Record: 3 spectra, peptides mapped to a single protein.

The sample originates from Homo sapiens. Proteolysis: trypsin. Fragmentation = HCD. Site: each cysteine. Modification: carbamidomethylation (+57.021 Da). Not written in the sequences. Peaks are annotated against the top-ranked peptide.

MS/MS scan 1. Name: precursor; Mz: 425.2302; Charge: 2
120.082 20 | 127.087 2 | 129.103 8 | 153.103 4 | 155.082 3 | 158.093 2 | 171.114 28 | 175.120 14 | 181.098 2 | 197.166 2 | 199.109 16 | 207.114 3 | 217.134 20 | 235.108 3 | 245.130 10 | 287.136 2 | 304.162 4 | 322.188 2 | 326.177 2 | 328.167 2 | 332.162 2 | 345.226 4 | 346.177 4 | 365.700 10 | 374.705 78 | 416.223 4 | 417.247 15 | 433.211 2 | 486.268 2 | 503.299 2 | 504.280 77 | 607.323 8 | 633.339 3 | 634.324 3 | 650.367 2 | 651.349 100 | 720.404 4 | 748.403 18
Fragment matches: {"175.120": "y1 +R", "304.162": "y2 +Q(+0.98)", "417.247": "y3 +L", "504.280": "y4 +S", "651.349": "y5 +F", "326.177": "y5(2+)", "748.403": "y6 +P", "374.705": "y6(2+)", "199.109": "b2 +TP", "346.177": "b3 +F", "433.211": "b4 +S", "158.093": "y1-NH3", "287.136": "y2-NH3", "486.268": "y4-H2O", "633.339": "y5-H2O", "634.324": "y5-NH3", "365.700": "y6-H2O(2+)", "181.098": "b2-H2O", "328.167": "b3-H2O", "171.114": "a2", "416.223": "p-H2O(2+)", "207.114": "internal-FS-CO", "217.134": "internal-PF-CO", "235.108": "internal-FS", "245.130": "internal-PF", "332.162": "internal-PFS", "120.082": "imm. F"}
Matches: {"TPFSLQ(+0.98)R": "very strong"}

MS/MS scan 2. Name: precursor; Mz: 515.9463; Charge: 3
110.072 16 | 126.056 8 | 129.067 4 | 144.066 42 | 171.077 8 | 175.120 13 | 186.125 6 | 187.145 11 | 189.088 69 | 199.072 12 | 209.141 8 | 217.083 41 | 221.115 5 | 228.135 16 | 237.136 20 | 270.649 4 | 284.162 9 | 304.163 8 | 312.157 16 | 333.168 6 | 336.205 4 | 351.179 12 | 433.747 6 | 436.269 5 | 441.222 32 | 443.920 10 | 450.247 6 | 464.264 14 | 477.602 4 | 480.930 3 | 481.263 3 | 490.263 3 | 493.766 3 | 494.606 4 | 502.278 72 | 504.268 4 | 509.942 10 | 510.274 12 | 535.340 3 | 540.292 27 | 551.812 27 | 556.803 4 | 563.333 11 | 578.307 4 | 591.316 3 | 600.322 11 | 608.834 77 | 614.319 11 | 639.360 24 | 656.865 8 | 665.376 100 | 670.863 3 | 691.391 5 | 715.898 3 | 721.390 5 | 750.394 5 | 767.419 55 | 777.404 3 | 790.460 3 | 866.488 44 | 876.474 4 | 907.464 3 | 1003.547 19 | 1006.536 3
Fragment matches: {"175.120": "y1 +R", "304.163": "y2 +E", "441.222": "y3 +H", "221.115": "y3(2+)", "540.292": "y4 +V", "270.649": "y4(2+)", "639.360": "y5 +V", "767.419": "y6 +Q", "866.488": "y7 +V", "433.747": "y7(2+)", "1003.547": "y8 +H", "502.278": "y8(2+)", "551.812": "y9(2+) +V", "608.834": "y10(2+) +N", "665.376": "y11(2+) +L", "443.920": "y11(3+)", "715.898": "y12(2+) +T", "477.602": "y12(3+)", "217.083": "b2 +DT", "907.464": "b8", "1006.536": "b9 +V", "750.394": "y6-NH3", "493.766": "y8-NH3(2+)", "600.322": "y10-NH3(2+)", "656.865": "y11-NH3(2+)", "199.072": "b2-H2O", "312.157": "b3-H2O", "189.088": "a2", "509.942": "p-H2O(3+)", "510.274": "p-NH3(3+)", "209.141": "internal-VH-CO", "228.135": "internal-LN", "237.136": "internal-VH", "336.205": "internal-VHV", "351.179": "internal-NVH", "450.247": "internal-NVHV", "464.264": "internal-LNVH", "110.072": "imm. H"}
Matches: {"DTLNVHVQVVHER": "very strong"}

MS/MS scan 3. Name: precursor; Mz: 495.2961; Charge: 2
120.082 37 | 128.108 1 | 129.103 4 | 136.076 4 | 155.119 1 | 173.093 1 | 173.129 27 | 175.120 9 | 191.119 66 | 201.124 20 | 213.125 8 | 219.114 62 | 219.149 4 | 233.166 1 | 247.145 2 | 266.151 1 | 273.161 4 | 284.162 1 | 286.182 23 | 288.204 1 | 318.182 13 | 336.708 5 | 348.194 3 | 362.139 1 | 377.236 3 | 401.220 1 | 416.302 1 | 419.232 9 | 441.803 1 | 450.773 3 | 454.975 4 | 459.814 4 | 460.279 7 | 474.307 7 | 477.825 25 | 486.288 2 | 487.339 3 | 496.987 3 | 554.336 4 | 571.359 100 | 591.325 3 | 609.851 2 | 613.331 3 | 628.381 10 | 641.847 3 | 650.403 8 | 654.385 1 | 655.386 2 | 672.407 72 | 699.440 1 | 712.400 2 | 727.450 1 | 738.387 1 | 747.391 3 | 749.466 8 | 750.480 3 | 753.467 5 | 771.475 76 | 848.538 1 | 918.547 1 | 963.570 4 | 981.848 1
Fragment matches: {"175.120": "y1 +R", "288.204": "y2 +L", "474.307": "y4 +SV", "571.359": "y5 +P", "286.182": "y5(2+)", "672.407": "y6 +T", "336.708": "y6(2+)", "771.475": "y7 +V", "918.547": "y8 +F", "219.114": "b2 +AF", "318.182": "b3 +V", "419.232": "b4 +T", "554.336": "y5-NH3", "655.386": "y6-NH3", "753.467": "y7-H2O", "377.236": "y7-H2O(2+)", "450.773": "y8-H2O(2+)", "401.220": "b4-H2O", "191.119": "a2", "486.288": "p-H2O(2+)", "173.129": "internal-VT-CO", "201.124": "internal-VT", "219.149": "internal-FV-CO", "247.145": "internal-FV", "266.151": "internal-PSV-H2O", "284.162": "internal-PSV", "348.194": "internal-FVT", "120.082": "imm. F"}
Matches: {"AFVTPSVLR": "very strong"}

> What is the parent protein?
PR domain zinc finger protein 5 (PRDM5, Q9NQX1).

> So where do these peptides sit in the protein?
TPFSLQR (415-421), DTLNVHVQVVHER (445-457), AFVTPSVLR (469-477).

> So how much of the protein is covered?
Covered: 29 of 630 residues = 5%.